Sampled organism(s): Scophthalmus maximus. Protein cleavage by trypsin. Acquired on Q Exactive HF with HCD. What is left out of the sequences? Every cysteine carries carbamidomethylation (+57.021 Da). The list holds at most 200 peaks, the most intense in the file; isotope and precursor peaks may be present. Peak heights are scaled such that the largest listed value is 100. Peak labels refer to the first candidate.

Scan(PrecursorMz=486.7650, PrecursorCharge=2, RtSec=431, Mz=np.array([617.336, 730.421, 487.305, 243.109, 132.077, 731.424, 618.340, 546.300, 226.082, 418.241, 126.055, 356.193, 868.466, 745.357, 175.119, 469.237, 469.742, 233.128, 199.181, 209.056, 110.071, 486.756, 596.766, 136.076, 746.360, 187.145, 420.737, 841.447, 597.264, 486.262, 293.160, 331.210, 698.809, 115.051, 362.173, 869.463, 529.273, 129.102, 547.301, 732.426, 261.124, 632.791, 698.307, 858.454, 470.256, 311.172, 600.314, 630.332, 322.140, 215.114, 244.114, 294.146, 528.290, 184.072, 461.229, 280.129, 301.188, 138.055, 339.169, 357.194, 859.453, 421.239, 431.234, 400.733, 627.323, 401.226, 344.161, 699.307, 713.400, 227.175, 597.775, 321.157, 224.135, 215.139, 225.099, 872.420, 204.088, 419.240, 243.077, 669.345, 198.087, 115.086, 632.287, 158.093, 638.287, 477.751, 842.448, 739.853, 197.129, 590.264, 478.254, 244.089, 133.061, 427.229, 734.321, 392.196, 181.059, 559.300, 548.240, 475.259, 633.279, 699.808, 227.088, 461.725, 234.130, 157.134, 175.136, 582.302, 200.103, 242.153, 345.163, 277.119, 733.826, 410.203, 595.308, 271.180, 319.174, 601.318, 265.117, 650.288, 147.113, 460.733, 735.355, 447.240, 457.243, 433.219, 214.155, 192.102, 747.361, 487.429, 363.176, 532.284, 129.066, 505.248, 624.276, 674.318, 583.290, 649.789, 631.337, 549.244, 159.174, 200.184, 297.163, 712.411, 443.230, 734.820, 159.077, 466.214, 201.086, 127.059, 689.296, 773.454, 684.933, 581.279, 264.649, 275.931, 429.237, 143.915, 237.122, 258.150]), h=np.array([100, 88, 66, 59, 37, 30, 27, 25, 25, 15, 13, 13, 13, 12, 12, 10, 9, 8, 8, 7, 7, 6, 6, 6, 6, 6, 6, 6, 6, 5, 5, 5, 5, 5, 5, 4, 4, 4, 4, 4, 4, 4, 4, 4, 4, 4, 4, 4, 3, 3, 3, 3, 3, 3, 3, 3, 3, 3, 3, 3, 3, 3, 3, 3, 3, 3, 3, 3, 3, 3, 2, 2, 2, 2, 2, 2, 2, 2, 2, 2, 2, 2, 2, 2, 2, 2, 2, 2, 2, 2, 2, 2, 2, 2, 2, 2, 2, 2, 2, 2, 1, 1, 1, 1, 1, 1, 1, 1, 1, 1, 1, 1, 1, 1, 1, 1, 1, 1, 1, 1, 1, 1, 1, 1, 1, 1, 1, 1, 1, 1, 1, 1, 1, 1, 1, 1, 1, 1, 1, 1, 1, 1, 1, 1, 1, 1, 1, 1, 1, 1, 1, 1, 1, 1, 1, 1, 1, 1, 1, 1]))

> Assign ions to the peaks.
175.12 y1
331.21 y3
418.24 y4
546.30 y5
617.34 y6
730.42 y7
243.11 b2
356.19 b3
427.23 b4
158.09 y1-NH3
528.29 y5-H2O
529.27 y5-NH3
264.65 y5-H2O(2+)
600.31 y6-NH3
712.41 y7-H2O
713.40 y7-NH3
841.45 y8-NH3
420.74 y8-H2O(2+)
225.10 b2-H2O
226.08 b2-NH3
339.17 b3-NH3
410.20 b4-NH3
215.11 a2
200.10 internal AQ
227.09 b2-NH3+i
244.11 b2+i
357.19 b3+i
419.24 y4+i
421.24 y8-H2O(2+)+i
547.30 y5+i
601.32 y6-NH3+i
618.34 y6+i
731.42 y7+i
732.43 y7+2i
842.45 y8-NH3+i

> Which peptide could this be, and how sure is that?
NQIAQSGVR
Conf.: very high, 99%

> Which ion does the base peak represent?
The ion y6 accounts for m/z 617.336: the last 6 residues (AQSGVR), charge 1+.

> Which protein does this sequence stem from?
IF rod domain-containing protein (F2P81_011969, A0A6A4ST99), residues 324 to 332; it is shared, with other genes numbering 2.

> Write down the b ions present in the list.
b2, b3 and b4.